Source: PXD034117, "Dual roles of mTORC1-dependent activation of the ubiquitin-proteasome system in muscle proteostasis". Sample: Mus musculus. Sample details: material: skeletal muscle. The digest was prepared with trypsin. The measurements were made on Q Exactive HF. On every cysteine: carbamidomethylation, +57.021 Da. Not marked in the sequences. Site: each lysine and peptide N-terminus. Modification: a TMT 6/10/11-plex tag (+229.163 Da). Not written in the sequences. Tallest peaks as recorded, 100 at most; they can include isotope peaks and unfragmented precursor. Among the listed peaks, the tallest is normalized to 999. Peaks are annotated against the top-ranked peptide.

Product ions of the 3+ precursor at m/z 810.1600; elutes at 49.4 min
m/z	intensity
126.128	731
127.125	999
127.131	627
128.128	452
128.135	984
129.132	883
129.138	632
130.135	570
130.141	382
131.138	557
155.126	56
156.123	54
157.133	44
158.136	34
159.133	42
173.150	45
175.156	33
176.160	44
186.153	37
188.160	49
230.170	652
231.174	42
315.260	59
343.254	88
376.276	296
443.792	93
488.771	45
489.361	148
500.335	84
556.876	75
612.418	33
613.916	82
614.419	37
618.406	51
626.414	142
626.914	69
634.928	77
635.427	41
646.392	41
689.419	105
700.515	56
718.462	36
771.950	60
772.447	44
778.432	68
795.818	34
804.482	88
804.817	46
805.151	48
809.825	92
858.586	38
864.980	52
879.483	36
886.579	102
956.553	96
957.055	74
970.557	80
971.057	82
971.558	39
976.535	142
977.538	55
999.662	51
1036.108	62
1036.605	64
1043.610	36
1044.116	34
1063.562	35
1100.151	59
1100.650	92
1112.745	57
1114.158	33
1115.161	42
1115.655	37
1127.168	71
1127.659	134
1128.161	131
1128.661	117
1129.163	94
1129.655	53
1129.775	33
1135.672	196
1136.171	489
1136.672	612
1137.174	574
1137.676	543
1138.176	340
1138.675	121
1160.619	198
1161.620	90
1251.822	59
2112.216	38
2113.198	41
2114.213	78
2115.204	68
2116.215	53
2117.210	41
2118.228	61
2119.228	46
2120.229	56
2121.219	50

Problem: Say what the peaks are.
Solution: {"126.128": "tag reporter", "127.125": "tag reporter", "127.131": "tag reporter", "128.128": "tag reporter", "128.135": "tag reporter", "129.132": "tag reporter", "129.138": "tag reporter", "130.135": "tag reporter", "130.141": "tag reporter", "131.138": "tag reporter", "230.170": "tag ion", "231.174": "tag ion iso1", "315.260": "a1", "343.254": "b1", "376.276": "y1", "443.792": "b4^2", "488.771": "y6^2", "489.361": "y2", "500.335": "b5^2", "556.876": "b6^2", "618.406": "y3", "626.414": "b7-NH3^2", "626.914": "b7-NH3^2 iso1", "634.928": "b7^2", "635.427": "b7^2 iso1", "700.515": "b2", "718.462": "b9-NH3^2", "771.950": "y11^2", "772.447": "y11^2 iso1", "778.432": "y4", "804.482": "p-NH3^3", "804.817": "p-NH3^3 iso1", "805.151": "p-NH3^3 iso2", "858.586": "a4", "864.980": "y13^2", "879.483": "y5", "886.579": "b4", "970.557": "b13^2", "971.057": "b13^2 iso1", "971.558": "b13^2 iso2", "976.535": "y6", "977.538": "y6 iso1", "999.662": "b5", "1043.610": "y14^2", "1044.116": "y14^2 iso1", "1063.562": "y7", "1112.745": "b6", "1160.619": "y8", "1161.620": "y8 iso1", "1251.822": "b7-NH3"}

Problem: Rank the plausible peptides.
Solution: LKGELLRPSPTCEIK [0.99]

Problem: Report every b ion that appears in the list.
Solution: b1, b2, b4, b5, b6, b7 and b13.

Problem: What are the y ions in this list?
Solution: y1, y2, y3, y4, y5, y6, y7, y8, y11, y13 and y14.